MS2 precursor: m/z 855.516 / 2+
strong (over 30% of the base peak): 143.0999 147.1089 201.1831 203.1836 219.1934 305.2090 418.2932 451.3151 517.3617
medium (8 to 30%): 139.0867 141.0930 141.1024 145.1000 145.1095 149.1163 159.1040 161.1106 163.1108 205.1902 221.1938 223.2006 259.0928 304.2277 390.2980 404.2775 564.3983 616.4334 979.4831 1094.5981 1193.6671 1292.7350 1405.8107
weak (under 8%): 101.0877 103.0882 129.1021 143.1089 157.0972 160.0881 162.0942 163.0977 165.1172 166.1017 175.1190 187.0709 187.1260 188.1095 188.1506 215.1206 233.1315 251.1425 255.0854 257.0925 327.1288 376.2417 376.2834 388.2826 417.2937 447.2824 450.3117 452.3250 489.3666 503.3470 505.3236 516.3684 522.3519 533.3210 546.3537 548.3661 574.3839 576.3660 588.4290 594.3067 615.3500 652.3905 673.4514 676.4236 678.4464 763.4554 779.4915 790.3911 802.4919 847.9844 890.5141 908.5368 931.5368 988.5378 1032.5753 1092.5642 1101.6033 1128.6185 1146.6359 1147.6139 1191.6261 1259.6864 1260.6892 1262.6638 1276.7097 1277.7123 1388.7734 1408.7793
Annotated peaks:
418.2932 b1
517.3617 b2
451.3151 y1
305.2090 cleaved tag
616.4334 b3
390.2980 a1
1094.5981 y7
1292.7350 y9
564.3983 y2
1193.6671 y8
802.4919 b5
489.3666 a2
779.4915 y4
931.5368 b6
1146.6359 b8
908.5368 y5
678.4464 y3
588.4290 a3
673.4514 b4
1032.5753 b7
890.5141 y5-H2O
1128.6185 b8-H2O
Suggested sequence: [+304.2054]-IVVGEETNLK[+304.2054]
Confidence: 99%
Share of listed intensity explained: 35%
Bond coverage: 9 of 9
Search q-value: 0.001
From protein: 2-C-methyl-D-erythritol 4-phosphate cytidylyltransferase (ispD, B0JUF7)
Location: 199-208
Observed mass: 1709.017 Da

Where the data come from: Species: Microcystis aeruginosa. The study asks how phosphorus limitation changes the proteome of the bloom-forming cyanobacterium Microcystis aeruginosa FACHB-905 and its microcystin production. Cultures were grown for 7 days at 5.4, 0.054 or 0 mg/L phosphorus, and biological replicates were combined in one 8-plex iTRAQ experiment. The runs are the 15 SCX fractions of that single labelled mixture. Cells ground in liquid nitrogen, TCA/acetone precipitation, SDT lysis, FASP trypsin digestion, 8-plex iTRAQ labelling, pooled, SCX fractionation into 15 fractions, C18 nanoLC-MS/MS (60 min) on Q Exactive, positive mode, top-10 HCD. The sample: strain: FACHB-905; material: cells; medium: BG-11 with varied phosphorus; time: 7 days; mixed conditions: phosphorus 5.4 mg/L (2 replicates), 0.054 mg/L (3 replicates), 0 mg/L (3 replicates); fraction: SCX fraction 6. Digested with trypsin. Instrument = Q Exactive HF; fragmentation = HCD.